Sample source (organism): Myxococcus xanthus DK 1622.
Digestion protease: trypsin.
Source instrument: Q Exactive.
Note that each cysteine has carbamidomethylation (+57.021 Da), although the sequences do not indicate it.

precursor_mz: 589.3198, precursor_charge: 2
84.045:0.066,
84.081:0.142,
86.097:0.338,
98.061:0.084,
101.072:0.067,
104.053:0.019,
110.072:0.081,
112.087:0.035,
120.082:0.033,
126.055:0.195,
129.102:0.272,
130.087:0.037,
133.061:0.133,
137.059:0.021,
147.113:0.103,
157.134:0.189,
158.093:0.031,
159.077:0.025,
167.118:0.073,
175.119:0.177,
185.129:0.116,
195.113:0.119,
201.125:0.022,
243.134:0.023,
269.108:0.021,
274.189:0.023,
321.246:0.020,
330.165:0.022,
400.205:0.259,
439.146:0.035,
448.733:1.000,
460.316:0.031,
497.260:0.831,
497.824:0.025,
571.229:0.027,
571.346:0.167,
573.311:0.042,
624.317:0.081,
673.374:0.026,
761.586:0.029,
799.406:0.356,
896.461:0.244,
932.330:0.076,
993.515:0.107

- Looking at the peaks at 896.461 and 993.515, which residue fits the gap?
  Between the peaks lies a gap of 97.054, matching proline (P), for which the residue mass is 97.053.

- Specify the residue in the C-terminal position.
  R, arginine.

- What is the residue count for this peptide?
  11 amino acid residues.

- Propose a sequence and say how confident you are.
  ALPPPEQAQAR, near certain

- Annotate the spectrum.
  448.733: y8++
497.260: y9++
799.406: y7
86.097: L/I immonium
400.205: y7++
896.461: y8
157.134: a2
175.119: y1
195.113: internal PP
185.129: b2
993.515: y9
167.118: b2-H2O
101.072: Q immonium
84.045: E-H2O immonium
573.311: y5
112.087: R-NH3 immonium
158.093: y1-NH3

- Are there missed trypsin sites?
  None.

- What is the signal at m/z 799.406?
  m/z 799.406 represents y7, namely the last 7 residues (PEQAQAR), charge 1+.

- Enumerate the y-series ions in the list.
  y1, y5, y7, y8 and y9.